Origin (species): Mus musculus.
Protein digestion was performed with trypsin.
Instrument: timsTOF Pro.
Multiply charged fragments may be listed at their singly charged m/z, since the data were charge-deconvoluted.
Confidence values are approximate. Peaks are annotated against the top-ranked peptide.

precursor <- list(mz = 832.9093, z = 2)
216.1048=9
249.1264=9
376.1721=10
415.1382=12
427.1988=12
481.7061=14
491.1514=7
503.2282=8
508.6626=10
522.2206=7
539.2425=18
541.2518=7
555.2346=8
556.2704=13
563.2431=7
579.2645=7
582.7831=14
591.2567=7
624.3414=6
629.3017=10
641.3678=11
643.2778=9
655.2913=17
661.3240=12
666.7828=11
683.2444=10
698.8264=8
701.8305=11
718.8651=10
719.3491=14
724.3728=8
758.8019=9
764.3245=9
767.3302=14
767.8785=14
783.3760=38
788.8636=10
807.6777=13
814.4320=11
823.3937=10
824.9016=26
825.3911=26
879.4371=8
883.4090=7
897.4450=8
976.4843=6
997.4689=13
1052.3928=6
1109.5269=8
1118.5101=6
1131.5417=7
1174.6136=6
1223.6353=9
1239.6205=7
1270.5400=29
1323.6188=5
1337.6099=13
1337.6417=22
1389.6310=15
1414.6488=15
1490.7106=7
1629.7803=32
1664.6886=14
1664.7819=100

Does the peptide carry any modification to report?
No modifications to list.

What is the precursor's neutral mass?
The m/z less the proton mass (1.00728), all multiplied by 2, is 1663.804 Da.

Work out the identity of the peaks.
mz,ion
427.1988,y3 +HDR
541.2518,y4 +N
655.2913,y5 +N
1109.5269,y9
1337.6417,y11 +NN
718.8651,y12++ +V
783.3760,y13++ +E
556.2704,b5
897.4450,b8 +LNN
1490.7106,b13
539.2425,b5-NH3
879.4371,b8-H2O

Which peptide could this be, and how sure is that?
VEVNNLNNLNNHDR
Certainty: secure, 99%